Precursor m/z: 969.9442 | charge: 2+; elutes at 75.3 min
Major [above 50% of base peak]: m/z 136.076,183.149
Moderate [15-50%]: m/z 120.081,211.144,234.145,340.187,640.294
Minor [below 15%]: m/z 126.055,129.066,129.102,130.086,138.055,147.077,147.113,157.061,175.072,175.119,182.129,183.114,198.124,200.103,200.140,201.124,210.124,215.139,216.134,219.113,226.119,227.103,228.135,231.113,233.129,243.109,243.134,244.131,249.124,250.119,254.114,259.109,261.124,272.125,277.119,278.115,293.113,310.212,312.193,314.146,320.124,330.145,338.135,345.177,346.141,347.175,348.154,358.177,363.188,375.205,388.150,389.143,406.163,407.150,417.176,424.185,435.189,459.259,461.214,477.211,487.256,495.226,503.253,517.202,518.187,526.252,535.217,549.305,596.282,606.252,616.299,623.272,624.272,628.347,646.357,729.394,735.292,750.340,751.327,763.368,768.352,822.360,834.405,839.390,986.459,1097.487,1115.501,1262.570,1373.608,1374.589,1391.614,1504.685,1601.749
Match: SSYPIEFEFAQNYESK
Conf.: 99%
Modified residues: none | Chemical formula: C89H123N19O30 | Error: +2.8 ppm | Protein's organism: Treponema denticola | Precursor neutral mass: 1937.874 Da | Order not shown by the fragments: none
Peaks accounted for: immonium F (120.081), y1-H2O (129.102), y1-NH3 (130.086), immonium Y (136.076), a2 (147.077), y1 (147.113), b2-H2O (157.061), b2 (175.072), internal PI-CO (183.149), internal AQ (200.103), internal PI (211.144), internal IE-CO (215.139), y2-H2O (216.134), internal FA (219.113), internal YP-CO (233.129), y2 (234.145), internal QN (243.109), internal IE (243.134), internal EF-CO (249.124), internal NY-CO (250.119), internal EF-H2O (259.109), internal YP (261.124), internal EF (277.119), internal NY (278.115), internal YE (293.113), internal AQN (314.146), b3-H2O (320.124), internal SYP-H2O (330.145), b3 (338.135), internal PIE (340.187), y3-H2O (345.177), internal SYP (348.154), y3 (363.188), internal EFE-H2O (388.150), internal EFE (406.163), b4-H2O (417.176), internal FEF (424.185), b4 (435.189), internal FAQN (461.214), internal AQNY (477.211), internal PIEF (487.256), internal FEFA (495.226), internal YPIE (503.253), y4 (526.252), internal QNYE (535.217), internal PIEFE (616.299), y5-NH3 (623.272), y5 (640.294), y6-H2O (750.340), y6-NH3 (751.327), internal PIEFEF (763.368), y6 (768.352), y7-NH3 (822.360), y7 (839.390), y8 (986.459), y9-H2O (1097.487), y9 (1115.501), y10 (1262.570), y11-H2O (1373.608), y11-NH3 (1374.589), y11 (1391.614), y12 (1504.685), y13 (1601.749)

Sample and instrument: The sample is from Treponema denticola ATCC 35405. Experimental condition: strain: ATCC 35405. The peptides come from proteins digested with trypsin. Run on Q Exactive, fragmented with HCD.